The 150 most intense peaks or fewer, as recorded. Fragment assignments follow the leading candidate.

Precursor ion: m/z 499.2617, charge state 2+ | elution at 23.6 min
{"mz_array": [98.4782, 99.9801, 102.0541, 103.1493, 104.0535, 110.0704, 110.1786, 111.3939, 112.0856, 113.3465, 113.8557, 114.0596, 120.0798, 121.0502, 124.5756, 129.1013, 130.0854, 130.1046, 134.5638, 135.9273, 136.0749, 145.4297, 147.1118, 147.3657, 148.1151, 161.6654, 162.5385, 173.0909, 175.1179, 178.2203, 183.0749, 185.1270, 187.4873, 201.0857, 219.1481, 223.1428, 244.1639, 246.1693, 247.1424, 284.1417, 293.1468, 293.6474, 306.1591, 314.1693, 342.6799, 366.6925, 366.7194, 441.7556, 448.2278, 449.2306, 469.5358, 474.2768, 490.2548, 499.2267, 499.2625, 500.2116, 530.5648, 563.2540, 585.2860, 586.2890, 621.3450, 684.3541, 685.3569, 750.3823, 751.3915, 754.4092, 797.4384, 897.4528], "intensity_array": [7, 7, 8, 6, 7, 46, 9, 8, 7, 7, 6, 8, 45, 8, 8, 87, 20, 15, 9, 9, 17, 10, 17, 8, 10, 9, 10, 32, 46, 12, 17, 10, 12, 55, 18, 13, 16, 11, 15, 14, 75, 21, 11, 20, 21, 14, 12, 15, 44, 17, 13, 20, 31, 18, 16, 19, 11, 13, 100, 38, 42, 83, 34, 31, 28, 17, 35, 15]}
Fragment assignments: a_1 102.0541; immonium H 110.0704; immonium R-NH3 112.0856; a_2 173.0909; y_1 175.1179; b_2-H2O 183.0749; int(AI) 185.1270; b_2 201.0857; y_4-H2O++ 284.1417; y_4++ 293.1468; y_4++ M+1 293.6474; b_3 314.1693; y_5++ 342.6799; y_3 448.2278; y_3 M+1 449.2306; precursor-H2O++ 490.2548; precursor++ 499.2625; y_4 585.2860; y_4 M+1 586.2890; y_5 684.3541; y_5 M+1 685.3569; y_6 797.4384
Proposed sequence: EAIVHSWR (99%)
Mods: none | Formula: C45H68N14O12 | Precursor mass error: -5.3 ppm | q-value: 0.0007 | Protein match: Beta-N-acetylglucosaminidase-like protein Glycoside hydrolase family 20 (Fjoh_4556, A5FB64) | Protein positions: 393-400 | Taxon: Flavobacterium johnsoniae | Order taken from the database: E1-A2, S6-W7
Probably co-isolated: VFEFGNKR (2+, m/z 498.76): b_2 247.1424; y_4 474.2768; y_5 621.3450; y_6 750.3823; y_7 897.4528

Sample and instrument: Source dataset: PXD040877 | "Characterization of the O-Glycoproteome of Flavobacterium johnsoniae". Sample from Flavobacterium johnsoniae UW101. The sample: strain: UW101; material: soluble fraction; extract: SDS-PAGE gel bands, trypsin digest. The peptides result from digestion with trypsin. Acquisition instrument: Orbitrap Fusion Lumos.